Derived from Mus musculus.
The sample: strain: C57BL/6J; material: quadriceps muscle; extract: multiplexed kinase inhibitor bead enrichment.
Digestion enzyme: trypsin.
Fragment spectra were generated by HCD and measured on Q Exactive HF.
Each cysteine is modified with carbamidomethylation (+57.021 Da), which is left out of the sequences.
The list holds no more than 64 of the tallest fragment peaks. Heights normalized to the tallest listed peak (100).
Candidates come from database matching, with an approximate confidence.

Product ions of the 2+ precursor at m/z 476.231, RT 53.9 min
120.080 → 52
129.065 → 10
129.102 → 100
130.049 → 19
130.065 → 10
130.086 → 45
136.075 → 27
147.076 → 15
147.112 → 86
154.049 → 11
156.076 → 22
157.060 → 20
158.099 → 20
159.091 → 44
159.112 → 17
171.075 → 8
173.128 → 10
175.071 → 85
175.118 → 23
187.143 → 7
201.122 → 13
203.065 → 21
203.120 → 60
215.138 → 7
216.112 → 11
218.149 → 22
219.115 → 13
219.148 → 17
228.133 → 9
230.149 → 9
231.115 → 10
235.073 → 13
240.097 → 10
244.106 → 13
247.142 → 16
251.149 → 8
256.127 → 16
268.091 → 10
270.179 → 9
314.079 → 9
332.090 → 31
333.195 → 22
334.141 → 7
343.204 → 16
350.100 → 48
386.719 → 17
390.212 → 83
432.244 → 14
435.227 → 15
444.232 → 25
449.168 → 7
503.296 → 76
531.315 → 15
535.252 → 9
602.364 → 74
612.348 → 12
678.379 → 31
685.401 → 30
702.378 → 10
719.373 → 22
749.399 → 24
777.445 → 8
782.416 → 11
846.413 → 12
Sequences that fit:
1) DSM(ox)VLGWK - confident, 99%
Modified residues: oxidation on M3
Molecular formula: C42H66N10O13S
Protein match: Myomesin-1 (Myom1, Q62234)
Observed mass: 950.447 Da
Peak annotations: 129.102 (y1-H2O), 147.112 (y1), 175.071 (a2), 390.212 (y3), 503.296 (y4), 602.364 (y5), 350.100 (b3), 130.086 (y1-NH3), 159.091 (imm W), 332.090 (b3-H2O), 685.401 (y6-CH4SO), 444.232 (precursor-CH4SO^2), 749.399 (y6), 203.065 (b2), 235.073 (internal SM(ox)), 244.106 (internal GW), 216.112 (internal GW-CO), 270.179 (internal VLG), 334.141 (internal SM(ox)V), 449.168 (b4)
Apparently also in the isolation window: SSVFVVDAK/2 at m/z 476.26, with 218.149 (y2), 432.244 (y4), 531.315 (y5), 678.379 (y6), 777.445 (y7)